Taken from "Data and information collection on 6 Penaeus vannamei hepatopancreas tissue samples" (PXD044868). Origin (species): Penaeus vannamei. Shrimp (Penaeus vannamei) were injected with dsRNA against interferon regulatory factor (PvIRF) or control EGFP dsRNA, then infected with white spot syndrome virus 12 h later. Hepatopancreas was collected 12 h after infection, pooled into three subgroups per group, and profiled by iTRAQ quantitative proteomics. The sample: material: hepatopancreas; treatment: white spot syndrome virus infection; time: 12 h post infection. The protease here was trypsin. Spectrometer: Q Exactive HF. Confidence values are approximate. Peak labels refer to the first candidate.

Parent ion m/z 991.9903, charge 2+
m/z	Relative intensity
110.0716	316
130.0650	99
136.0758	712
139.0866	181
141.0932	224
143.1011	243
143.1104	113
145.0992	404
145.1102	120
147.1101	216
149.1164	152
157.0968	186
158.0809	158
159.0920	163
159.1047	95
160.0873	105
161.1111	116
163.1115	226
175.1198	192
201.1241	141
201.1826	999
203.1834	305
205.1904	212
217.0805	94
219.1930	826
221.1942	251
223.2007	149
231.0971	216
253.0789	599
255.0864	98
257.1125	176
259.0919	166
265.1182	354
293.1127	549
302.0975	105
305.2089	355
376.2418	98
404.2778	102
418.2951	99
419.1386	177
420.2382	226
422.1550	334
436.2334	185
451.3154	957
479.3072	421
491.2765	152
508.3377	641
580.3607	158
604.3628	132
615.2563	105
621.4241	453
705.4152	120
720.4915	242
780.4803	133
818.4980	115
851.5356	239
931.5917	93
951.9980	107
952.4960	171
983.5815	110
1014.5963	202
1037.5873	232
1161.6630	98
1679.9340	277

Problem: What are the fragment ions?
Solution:
136.0758,Y immonium
265.1182,a2
293.1127,b2
302.0975,internal DDA
422.1550,b3
451.3154,y1
508.3377,y2
621.4241,y3
720.4915,y4
851.5356,y5
1014.5963,y6
1161.6630,y7

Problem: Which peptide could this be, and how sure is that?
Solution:
1. YEEVDDAFYMVIGK(itraq8) (prob. 0.99)

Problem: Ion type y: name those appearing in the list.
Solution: y1, y2, y3, y4, y5, y6 and y7.

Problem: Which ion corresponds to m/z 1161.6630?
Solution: Ion: y7. m/z: 1161.6630. Corresponds to the last 7 residues (FYMVIGK), charge 1+.

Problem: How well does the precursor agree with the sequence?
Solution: The error is +0.5 ppm relative to the theoretical m/z of 991.9898.

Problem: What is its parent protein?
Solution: Translationally-controlled tumor protein homolog (C7M84_017393, A0A3R7SKF0), residues 55 to 68 (shared; other genes: 1).